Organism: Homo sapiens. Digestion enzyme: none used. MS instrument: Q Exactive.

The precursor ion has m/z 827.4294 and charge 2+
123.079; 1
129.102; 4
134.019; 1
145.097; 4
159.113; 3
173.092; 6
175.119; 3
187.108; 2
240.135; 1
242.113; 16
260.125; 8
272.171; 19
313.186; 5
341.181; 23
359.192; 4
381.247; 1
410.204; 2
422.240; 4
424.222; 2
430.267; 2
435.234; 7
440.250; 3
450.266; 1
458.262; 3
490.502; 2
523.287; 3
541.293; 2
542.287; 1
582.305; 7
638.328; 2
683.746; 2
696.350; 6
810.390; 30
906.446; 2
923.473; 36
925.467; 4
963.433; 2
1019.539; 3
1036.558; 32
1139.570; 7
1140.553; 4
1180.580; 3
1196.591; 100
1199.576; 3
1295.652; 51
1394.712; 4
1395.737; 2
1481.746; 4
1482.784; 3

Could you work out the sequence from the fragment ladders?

The 2+ precursor at m/z 827.4294 corresponds to a neutral mass of 1652.844 Da.

Stepping through the y ions from the C-terminus, beginning from water plus a proton (19.018):
y1 175.119: +156.101 = R
y2 272.171: +97.052 = P
y3 435.234: +163.063 = Y
y4 582.305: +147.071 = F
y5 696.350: +114.045 = N
y6 810.390: +114.040 = N
y7 923.473: +113.083 = L/I
y8 1036.558: +113.085 = L/I
y9 1139.570: +103.012 = C
Going from the last y ion to the whole peptide (MH+): 514.28 = a gap (residues unknown)

Result: [514.28]CLLNNFYPR, incomplete where a mass is shown. L is written for L/I.

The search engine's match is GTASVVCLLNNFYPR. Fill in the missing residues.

514.28: GTASVV, 514.275 by calculation
Total: 1652.834 Da calculated, 1652.844 Da from the precursor.

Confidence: probable, 90%
Fragment assignments: 923.47 y7; 1036.56 y8; 810.39 y6; 272.17 y2; 242.11 internal TAS-18; 260.13 internal TAS; 435.23 y3; 1139.57 y9; 582.31 y4; 696.35 y5; 359.19 internal TASV; 1019.54 y8-17; 175.12 y1; 906.45 y7-17